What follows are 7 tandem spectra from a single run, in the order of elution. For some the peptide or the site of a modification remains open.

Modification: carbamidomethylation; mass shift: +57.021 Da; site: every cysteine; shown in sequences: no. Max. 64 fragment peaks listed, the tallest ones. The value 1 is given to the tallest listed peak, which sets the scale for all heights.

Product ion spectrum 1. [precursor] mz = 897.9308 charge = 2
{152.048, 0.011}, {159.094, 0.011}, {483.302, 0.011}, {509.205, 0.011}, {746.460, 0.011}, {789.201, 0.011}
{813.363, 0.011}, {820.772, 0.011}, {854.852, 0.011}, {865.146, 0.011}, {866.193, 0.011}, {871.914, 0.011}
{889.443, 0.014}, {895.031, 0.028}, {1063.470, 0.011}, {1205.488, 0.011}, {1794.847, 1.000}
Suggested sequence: unknown
Neutral mass: 1793.847 Da

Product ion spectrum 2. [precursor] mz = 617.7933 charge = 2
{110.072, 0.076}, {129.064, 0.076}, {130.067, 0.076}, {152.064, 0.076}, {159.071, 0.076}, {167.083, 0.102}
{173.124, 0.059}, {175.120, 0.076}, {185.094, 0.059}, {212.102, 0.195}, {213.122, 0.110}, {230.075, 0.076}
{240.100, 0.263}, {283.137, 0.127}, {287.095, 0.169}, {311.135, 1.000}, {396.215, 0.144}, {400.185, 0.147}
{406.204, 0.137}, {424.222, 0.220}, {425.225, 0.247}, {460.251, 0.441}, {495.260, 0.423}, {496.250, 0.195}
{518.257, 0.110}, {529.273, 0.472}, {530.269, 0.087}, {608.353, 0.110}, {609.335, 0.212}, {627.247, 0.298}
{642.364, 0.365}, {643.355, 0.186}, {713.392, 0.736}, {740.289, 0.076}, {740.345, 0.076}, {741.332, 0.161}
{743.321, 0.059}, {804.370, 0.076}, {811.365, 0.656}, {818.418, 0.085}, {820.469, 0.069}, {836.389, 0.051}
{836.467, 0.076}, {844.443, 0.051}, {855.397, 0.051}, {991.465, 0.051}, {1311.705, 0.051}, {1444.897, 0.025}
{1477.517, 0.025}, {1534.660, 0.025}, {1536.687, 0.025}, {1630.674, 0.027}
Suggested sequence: [Gln->pyro-Glu]-QQALAIS[Phospho]PTSR, probability 99%
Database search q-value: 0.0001
Neutral mass: 1233.572 Da
Fragment assignments: {"y(1)": 175.120, "a(2)": 212.102, "b(2)": 240.100, "a(3)": 283.137, "b(3)": 311.135, "b(4)-H2O": 406.204, "b(4)": 424.222, "y(4)": 460.251, "b(5)": 495.260, "y(5)-H3PO4": 529.273, "y(5)": 627.247, "y(6)-H3PO4": 642.364, "y(7)-H3PO4": 713.392, "y(6)": 740.345, "y(7)": 811.365}

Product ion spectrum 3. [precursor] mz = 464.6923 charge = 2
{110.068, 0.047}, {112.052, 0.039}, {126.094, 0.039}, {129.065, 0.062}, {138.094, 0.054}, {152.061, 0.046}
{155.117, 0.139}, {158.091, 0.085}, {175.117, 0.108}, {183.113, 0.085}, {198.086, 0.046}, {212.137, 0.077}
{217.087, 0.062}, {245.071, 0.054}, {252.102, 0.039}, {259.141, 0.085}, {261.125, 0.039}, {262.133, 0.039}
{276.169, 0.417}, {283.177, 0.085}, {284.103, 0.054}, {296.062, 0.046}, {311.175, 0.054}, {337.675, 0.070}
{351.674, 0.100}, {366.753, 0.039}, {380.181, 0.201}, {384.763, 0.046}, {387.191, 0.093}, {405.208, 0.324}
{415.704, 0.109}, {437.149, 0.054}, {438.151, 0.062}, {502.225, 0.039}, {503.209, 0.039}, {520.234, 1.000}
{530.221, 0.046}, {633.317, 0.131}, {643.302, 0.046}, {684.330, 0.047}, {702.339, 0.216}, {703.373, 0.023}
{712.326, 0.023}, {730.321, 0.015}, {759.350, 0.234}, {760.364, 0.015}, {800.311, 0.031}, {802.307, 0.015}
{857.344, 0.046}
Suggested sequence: AGS[Phospho]IDETR, probability 99%
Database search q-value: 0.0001
Neutral mass: 927.370 Da
Fragment assignments: {"b(2)": 129.065, "y(1)-NH3": 158.091, "y(1)": 175.117, "b(3)-H3PO4": 198.086, "y(2)-NH3": 259.141, "y(2)": 276.169, "b(3)": 296.062, "b(4)-H3PO4": 311.175, "y(6)-H3PO4^2": 351.674, "y(7)-H3PO4^2": 380.181, "y(3)-H2O": 387.191, "y(3)": 405.208, "p-H3PO4^2": 415.704, "y(4)-H2O": 502.225, "y(4)-NH3": 503.209, "y(4)": 520.234, "y(5)": 633.317, "y(6)-H3PO4": 702.339, "y(7)-H3PO4": 759.350, "y(6)": 800.311, "y(7)": 857.344}

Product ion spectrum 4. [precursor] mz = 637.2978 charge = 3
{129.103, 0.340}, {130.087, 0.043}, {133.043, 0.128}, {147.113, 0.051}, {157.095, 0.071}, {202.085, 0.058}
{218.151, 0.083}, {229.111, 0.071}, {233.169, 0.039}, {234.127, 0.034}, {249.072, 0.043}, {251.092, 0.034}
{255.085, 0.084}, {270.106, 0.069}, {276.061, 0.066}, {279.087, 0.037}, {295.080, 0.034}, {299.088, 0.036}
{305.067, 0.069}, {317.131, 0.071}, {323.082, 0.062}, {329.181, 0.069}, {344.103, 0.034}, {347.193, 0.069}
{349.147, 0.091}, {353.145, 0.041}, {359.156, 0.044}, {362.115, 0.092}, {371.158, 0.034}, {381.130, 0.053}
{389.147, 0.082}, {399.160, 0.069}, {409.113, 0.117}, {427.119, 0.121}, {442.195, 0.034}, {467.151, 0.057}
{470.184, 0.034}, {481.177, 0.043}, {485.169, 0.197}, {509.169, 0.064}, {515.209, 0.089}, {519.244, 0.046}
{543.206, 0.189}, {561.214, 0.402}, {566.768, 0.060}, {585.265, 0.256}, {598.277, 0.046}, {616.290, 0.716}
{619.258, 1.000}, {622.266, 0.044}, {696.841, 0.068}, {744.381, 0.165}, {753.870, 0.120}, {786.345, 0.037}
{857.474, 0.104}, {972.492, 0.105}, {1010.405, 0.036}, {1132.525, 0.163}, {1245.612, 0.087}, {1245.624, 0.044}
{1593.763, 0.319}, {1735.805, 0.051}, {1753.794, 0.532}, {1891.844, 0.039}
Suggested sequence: GVCSNFLCDLKPGDEAK, probability 99%
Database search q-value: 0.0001
Neutral mass: 1908.872 Da
Fragment assignments: {"a(2)": 129.103, "y(1)-NH3": 130.087, "immonium C(cam)": 133.043, "y(1)": 147.113, "b(2)": 157.095, "internal SN": 202.085, "y(2)": 218.151, "b(3)": 317.131, "y(3)-H2O": 329.181, "internal CSN-H2O": 344.103, "y(3)": 347.193, "internal CSN": 362.115, "internal LCD": 389.147, "y(5)": 519.244, "y(10)^2": 566.768, "y(15)^3": 585.265, "y(6)-H2O": 598.277, "y(6)": 616.290, "y(12)^2": 696.841, "y(7)": 744.381, "y(13)^2": 753.870, "y(8)": 857.474, "y(9)": 972.492, "y(10)": 1132.525, "y(11)": 1245.612, "y(14)": 1593.763, "y(15)-H2O": 1735.805, "y(15)": 1753.794}

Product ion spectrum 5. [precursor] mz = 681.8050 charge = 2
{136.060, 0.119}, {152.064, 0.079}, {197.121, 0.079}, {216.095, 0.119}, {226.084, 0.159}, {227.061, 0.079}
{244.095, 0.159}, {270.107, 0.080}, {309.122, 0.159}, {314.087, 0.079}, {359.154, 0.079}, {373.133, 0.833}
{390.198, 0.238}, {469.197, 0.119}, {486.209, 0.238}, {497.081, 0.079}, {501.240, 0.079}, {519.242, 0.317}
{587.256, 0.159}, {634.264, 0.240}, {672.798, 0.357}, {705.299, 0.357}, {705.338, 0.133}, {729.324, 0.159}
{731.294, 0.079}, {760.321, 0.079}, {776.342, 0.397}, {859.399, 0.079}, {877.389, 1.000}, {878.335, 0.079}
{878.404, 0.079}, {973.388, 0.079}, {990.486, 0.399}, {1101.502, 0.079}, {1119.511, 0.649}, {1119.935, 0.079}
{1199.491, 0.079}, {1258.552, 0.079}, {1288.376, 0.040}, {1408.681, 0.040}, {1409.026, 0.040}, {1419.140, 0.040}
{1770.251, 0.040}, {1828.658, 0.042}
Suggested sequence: NEEITAADENEK, probability 99%
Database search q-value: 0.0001
Neutral mass: 1361.595 Da
Fragment assignments: {"a(2)": 216.095, "b(2)-H2O": 226.084, "b(2)": 244.095, "internal TAAD": 359.154, "b(3)": 373.133, "y(3)": 390.198, "b(4)-NH3": 469.197, "y(4)-H2O": 501.240, "y(4)": 519.242, "b(5)": 587.256, "y(5)": 634.264, "p-H2O^2": 672.798, "y(6)": 705.299, "y(7)": 776.342, "y(8)": 877.389, "y(9)": 990.486, "y(10)-H2O": 1101.502, "y(10)": 1119.511, "b(11)-NH3": 1199.491}

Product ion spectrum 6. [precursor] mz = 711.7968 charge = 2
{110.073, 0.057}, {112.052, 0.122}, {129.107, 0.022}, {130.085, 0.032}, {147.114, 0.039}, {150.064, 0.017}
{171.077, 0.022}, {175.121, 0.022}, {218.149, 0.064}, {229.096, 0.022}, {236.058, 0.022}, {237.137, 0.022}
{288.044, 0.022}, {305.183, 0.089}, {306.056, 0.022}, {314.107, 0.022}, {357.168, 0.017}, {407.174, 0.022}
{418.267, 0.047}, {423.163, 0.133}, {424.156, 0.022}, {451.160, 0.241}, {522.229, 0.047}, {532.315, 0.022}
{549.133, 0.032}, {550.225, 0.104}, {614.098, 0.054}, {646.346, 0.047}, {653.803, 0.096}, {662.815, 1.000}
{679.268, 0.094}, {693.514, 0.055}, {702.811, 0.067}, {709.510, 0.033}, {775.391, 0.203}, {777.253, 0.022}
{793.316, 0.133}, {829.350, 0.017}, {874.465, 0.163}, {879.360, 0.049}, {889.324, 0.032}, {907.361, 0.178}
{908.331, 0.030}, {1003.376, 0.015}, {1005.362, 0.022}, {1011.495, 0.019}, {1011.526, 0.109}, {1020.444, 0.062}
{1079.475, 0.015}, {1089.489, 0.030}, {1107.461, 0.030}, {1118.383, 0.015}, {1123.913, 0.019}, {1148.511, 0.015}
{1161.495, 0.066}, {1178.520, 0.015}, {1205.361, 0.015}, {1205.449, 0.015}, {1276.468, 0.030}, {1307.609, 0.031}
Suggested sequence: S[Phospho]EDHVENNLSAK, probability 99%
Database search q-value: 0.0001
Neutral mass: 1421.579 Da
Fragment assignments: {"immonium H": 110.073, "y(1)-NH3": 130.085, "y(1)": 147.114, "y(2)": 218.149, "internal HV": 237.137, "y(3)": 305.183, "y(4)": 418.267, "b(4)-H3PO4": 451.160, "y(5)": 532.315, "b(4)": 549.133, "b(5)-H3PO4": 550.225, "y(6)": 646.346, "p-H3PO4^2": 662.815, "b(6)-H3PO4": 679.268, "y(7)": 775.391, "b(6)": 777.253, "b(7)-H3PO4": 793.316, "y(8)": 874.465, "b(8)-H3PO4": 907.361, "y(9)": 1011.526, "b(9)-H3PO4": 1020.444, "b(10)-H3PO4": 1107.461, "b(11)-H3PO4": 1178.520, "b(10)": 1205.449, "b(11)": 1276.468}

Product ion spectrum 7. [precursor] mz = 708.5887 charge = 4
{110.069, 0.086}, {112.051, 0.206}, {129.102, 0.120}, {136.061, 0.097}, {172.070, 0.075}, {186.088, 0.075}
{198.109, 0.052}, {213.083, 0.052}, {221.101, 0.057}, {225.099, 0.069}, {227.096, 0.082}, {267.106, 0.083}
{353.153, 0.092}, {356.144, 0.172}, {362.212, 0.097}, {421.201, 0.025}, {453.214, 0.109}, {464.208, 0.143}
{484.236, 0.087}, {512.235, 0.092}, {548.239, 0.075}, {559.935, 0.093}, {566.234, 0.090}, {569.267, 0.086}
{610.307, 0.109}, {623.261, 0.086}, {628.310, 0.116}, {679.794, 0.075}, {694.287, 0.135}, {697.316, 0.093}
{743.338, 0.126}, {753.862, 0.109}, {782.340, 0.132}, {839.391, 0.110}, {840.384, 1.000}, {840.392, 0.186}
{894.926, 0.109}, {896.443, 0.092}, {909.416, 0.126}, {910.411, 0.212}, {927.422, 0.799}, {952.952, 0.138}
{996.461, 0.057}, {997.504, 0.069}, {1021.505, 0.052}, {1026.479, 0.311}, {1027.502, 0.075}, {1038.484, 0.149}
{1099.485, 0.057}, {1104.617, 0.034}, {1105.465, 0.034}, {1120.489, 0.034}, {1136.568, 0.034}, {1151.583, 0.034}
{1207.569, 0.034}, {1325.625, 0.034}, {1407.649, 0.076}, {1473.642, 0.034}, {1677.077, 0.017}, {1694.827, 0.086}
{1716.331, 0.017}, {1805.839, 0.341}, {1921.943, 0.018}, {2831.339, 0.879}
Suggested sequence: LDSHSQNQKPEELNGQVSPDEHSGAK, probability 90%
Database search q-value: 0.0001
Neutral mass: 2830.326 Da
Fragment assignments: {"immonium H": 110.069, "y(1)-H2O": 129.102, "internal NG": 172.070, "internal GQ": 186.088, "internal SH": 225.099, "internal PEE": 356.144, "b(4)": 453.214, "y(9)^2": 464.208, "internal KPEE": 484.236, "b(15)^3": 559.935, "y(11)-NH3^2": 569.267, "y(6)": 628.310, "b(12)^2": 697.316, "y(7)": 743.338, "b(13)^2": 753.862, "b(7)": 782.340, "b(15)^2": 839.391, "y(8)": 840.384, "b(16)-NH3^2": 894.926, "y(9)-H2O": 909.416, "b(8)": 910.411, "y(9)": 927.422, "b(17)^2": 952.952, "b(18)^2": 996.461, "y(10)": 1026.479, "b(9)": 1038.484, "y(13)": 1325.625, "b(16)": 1805.839, "y(18)": 1921.943}

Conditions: Sample: Arabidopsis thaliana. Peptides were generated by digestion with trypsin. Run on TripleTOF 5600.